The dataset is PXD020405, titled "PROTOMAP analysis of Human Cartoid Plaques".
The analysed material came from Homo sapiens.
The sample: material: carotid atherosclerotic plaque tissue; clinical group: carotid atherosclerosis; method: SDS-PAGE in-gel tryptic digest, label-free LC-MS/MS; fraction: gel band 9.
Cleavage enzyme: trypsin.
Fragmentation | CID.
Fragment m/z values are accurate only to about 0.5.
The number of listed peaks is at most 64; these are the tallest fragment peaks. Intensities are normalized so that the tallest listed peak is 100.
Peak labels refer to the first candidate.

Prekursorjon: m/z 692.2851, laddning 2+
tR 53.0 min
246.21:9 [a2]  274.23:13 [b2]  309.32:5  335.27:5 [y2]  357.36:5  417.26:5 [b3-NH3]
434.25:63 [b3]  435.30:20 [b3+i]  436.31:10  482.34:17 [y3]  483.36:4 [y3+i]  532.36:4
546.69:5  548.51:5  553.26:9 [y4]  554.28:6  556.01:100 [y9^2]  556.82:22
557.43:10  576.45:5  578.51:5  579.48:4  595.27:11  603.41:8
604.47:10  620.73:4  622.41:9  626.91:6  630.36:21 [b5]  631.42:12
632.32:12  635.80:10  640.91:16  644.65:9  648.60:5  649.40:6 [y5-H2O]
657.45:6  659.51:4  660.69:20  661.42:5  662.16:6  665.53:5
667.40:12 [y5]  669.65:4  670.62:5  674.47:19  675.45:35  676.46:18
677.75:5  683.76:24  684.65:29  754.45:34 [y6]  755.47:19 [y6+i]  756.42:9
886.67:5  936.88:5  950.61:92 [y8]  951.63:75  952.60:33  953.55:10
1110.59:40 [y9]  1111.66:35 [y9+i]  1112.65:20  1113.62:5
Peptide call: C[Propionamide]VC[Carbamidomethyl]PVSNAM[Oxidation]C[Carbamidomethyl]R, 0.70
Measured neutral mass: 1382.556 Da